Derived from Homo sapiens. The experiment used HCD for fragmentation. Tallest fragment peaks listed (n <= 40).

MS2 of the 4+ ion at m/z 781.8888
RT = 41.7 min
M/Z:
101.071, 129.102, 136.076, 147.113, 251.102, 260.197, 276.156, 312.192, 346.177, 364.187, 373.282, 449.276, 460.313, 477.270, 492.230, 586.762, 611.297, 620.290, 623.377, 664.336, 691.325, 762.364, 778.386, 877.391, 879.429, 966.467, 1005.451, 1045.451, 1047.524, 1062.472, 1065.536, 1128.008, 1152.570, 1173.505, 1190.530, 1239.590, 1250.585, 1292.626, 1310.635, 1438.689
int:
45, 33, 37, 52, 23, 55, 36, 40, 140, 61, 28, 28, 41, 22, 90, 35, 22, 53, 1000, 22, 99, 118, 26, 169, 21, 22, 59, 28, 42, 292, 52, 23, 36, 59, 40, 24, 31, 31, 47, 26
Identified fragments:
147.11 y1 +K
276.16 y2 +E
492.23 y4 +SE
620.29 y5 +Q
691.33 y6 +A
762.36 y7 +A
877.39 y8 +D
1005.45 y9 +Q
1062.47 y10 +G
1190.53 y11 +Q
1250.59 y24 2+
129.10 y1-H2O
1045.45 y10-NH3
1173.51 y11-NH3
586.76 y11-H2O 2+
1128.01 y22-NH3 2+
101.07 immonium Q
Possible sequences:
  [Acetyl]-TVILRLDQGNLHTSVSSAQGQDAAQSEEK: 0.90
Mods: acetylation on the N-terminus
Intensity explained: 41%
Protein: Cornulin (CRNN, Q9UBG3)
Taxon: Homo sapiens
Order taken from the database: T1-R5, L6-A18, S26-E27